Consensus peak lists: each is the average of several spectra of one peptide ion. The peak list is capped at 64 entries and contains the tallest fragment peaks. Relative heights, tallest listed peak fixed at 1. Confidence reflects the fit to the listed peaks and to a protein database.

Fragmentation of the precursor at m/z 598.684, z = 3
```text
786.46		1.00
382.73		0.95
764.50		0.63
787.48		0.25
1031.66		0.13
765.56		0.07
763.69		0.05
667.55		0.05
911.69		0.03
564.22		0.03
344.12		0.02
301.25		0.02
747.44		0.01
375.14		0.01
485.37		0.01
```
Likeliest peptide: [+229.1629]-AILC[+57.0215]VPFPYQK[+229.1629] (0.99)
Modifications: a TMT 6/10/11-plex tag on the N-terminus, carbamidomethylation on C4 and a TMT 6/10/11-plex tag on K11 | Elemental formula: C80[13C]8H138N16[15N]2O19S | Intensity explained: 93% | Cleavages seen: 5 of 10
Peak identities:
b(1): 301.25
y(4)++: 382.73
b(8)++: 564.22
y(3): 667.55
y(4): 764.50
y(4) isotope: 765.56
b(5): 786.46
b(5) isotope: 787.48
y(5): 911.69

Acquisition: The origin of the sample is Zea mays. Fragmentation | CID. Expect fragment mass errors of up to 0.5 m/z.